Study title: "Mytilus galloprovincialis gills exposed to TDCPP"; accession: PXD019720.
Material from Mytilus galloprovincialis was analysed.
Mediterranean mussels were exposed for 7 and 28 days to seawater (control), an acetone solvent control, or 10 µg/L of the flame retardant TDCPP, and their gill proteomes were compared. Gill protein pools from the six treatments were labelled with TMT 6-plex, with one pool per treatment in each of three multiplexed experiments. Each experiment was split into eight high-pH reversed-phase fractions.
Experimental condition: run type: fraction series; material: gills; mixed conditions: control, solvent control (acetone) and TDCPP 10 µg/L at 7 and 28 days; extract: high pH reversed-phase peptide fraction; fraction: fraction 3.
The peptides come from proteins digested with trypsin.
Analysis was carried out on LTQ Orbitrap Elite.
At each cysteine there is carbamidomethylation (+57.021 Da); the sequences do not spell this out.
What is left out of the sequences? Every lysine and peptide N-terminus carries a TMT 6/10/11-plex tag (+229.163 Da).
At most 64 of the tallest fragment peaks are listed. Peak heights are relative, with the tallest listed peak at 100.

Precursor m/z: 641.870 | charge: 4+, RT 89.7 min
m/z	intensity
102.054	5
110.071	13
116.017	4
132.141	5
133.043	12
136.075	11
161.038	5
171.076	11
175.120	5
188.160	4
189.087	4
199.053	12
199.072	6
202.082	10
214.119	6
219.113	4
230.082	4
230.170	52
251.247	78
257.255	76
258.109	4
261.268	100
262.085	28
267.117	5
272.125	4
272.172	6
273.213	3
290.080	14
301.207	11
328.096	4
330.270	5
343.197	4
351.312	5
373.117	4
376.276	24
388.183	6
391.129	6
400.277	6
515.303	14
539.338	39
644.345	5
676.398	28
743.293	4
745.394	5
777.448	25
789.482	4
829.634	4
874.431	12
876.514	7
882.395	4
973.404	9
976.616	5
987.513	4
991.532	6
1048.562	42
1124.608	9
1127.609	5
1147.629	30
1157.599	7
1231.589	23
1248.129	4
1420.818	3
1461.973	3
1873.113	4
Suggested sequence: AVDETEIEDKGGEKK 90%
Elemental formula: C100[13C]16H194N22[15N]4O37
Theoretical neutral mass: 2563.4516 Da
Protein: Uncharacterized protein (MGAL_10B015569, A0A8B6ES39)
Taxon: Mytilus galloprovincialis
Precursor neutral mass: 2563.451 Da
Ion assignments:
102.054	E immonium
230.170	whole tag
273.213	a1
301.207	b1
376.276	y1
400.277	b2
515.303	b3
644.345	b4
745.394	b5
789.482	y8++
874.431	b6
976.616	y5
987.513	b7
1231.589	b9